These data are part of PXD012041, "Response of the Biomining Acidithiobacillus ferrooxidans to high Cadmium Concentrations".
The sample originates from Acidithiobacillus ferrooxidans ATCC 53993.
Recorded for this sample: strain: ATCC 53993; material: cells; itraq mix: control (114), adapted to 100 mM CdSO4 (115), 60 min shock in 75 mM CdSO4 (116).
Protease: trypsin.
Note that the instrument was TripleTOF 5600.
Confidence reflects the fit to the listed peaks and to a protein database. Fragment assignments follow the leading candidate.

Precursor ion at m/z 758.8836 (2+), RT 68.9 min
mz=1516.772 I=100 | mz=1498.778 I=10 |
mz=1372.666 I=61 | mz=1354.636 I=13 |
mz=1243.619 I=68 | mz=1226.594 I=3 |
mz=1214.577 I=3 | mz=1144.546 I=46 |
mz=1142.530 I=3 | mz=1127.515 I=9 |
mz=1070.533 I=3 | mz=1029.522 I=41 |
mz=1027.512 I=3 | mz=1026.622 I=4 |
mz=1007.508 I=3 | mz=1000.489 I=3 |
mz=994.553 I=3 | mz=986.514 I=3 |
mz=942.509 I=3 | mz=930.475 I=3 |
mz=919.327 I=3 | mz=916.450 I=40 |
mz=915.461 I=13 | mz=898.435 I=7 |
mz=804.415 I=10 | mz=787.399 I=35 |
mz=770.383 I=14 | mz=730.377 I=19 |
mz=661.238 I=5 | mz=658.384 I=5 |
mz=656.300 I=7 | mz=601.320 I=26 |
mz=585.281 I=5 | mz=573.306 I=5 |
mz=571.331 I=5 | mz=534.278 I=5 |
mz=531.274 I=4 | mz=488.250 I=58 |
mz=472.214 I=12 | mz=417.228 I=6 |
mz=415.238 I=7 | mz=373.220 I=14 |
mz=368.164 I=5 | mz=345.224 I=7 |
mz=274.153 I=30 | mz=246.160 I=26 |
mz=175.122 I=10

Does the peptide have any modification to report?
Yes (an iTRAQ 4-plex tag on the N-terminus).

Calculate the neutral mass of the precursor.
The m/z less the proton mass (1.00728), all multiplied by 2, is 1515.753 Da.

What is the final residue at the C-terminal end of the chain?
R = arginine.

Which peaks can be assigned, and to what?
175.122: y1, 916.450: y8, 1029.522: y9, 1144.546: y10, 1243.619: y11, 274.153: b1, 373.220: b2, 488.250: b3, 601.320: b4, 730.377: b5, 787.399: b6, 915.461: b7, 472.214: y4-NH3, 770.383: y7-NH3, 1127.515: y10-NH3, 1226.594: y11-NH3, 898.435: b7-NH3, 246.160: a1, 345.224: a2, 1516.772: precursor

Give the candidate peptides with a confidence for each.
1) (itraq4)-EVDLEGQLNAER - very strong

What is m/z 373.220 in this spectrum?
m/z 373.220 is labelled b2, which refers to the first 2 residues (EV), charge 1+.

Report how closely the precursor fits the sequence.
The theoretical value, m/z 758.8898, yields a relative error of -8.2 ppm.

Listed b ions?
b1, b2, b3, b4, b5, b6 and b7.

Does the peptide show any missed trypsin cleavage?
Missed sites: 0.